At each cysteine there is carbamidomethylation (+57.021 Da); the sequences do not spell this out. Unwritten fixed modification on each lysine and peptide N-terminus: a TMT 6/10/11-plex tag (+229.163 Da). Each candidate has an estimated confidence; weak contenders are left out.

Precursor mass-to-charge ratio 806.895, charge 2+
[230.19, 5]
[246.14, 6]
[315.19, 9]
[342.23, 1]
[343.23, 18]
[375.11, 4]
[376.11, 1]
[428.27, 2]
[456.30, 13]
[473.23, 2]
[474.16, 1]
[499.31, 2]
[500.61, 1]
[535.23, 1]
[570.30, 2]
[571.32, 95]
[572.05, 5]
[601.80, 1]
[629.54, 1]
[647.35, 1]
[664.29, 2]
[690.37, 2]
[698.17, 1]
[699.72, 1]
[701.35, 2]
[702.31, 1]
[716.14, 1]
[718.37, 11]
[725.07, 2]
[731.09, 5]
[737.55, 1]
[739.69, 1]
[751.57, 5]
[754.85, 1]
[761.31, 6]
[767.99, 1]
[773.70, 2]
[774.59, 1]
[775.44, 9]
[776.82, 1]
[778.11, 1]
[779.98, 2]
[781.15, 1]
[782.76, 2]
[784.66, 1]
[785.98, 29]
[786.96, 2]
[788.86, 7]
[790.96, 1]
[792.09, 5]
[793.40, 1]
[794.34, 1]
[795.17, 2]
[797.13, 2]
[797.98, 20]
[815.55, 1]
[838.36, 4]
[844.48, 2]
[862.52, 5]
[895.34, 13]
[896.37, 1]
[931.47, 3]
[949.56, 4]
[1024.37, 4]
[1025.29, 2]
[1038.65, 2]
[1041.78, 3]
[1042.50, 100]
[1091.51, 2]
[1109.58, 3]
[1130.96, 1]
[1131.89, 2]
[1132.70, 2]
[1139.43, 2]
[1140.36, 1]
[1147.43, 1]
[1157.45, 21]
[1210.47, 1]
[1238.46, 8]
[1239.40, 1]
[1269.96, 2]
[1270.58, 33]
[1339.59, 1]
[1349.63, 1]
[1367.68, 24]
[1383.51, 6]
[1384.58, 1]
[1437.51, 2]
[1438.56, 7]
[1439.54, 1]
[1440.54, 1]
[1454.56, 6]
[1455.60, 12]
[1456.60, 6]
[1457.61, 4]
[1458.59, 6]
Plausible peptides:
1. IIDFGSSCEEAR [99%]
Elemental formula: C65[13C]4H110N17[15N]O24S
Bonds covered: 11 of 11
Taxon: Saccharomyces cerevisiae
Residues whose order the peaks leave open: none
Peak identities: 246.14 -> y2, 375.11 -> y3, 838.36 -> y7, 895.34 -> y8, 1042.50 -> y9, 1157.45 -> y10, 1270.58 -> y11, 343.23 -> b1, 456.30 -> b2, 571.32 -> b3, 718.37 -> b4, 775.44 -> b5, 862.52 -> b6, 949.56 -> b7, 1109.58 -> b8, 1238.46 -> b9, 1367.68 -> b10, 1438.56 -> b11, 1024.37 -> y9-H2O, 931.47 -> b7-H2O, 315.19 -> a1, 428.27 -> a2, 797.98 -> precursor-H2O 2+, 376.11 -> y3 isotope, 896.37 -> y8 isotope, 1239.40 -> b9 isotope, 1439.54 -> b11 isotope

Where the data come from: Organism(s): Saccharomyces cerevisiae. Yeast proteome changes during the heat shock response were quantified with TMT 2-plex labelling to assess the precision of peptide-level quantitation using multinotch MS3. Each labelled mix combines two conditions, was fractionated by basic-pH reversed-phase chromatography, and was analysed as a series of fractions; three such experiments were run. Sample conditions: run type: fraction series; method: TMT 2-plex, multinotch SPS-MS3, Orbitrap Fusion; fraction: super-fraction 1. Low-resolution MS/MS; allow 0.5 m/z on fragment masses.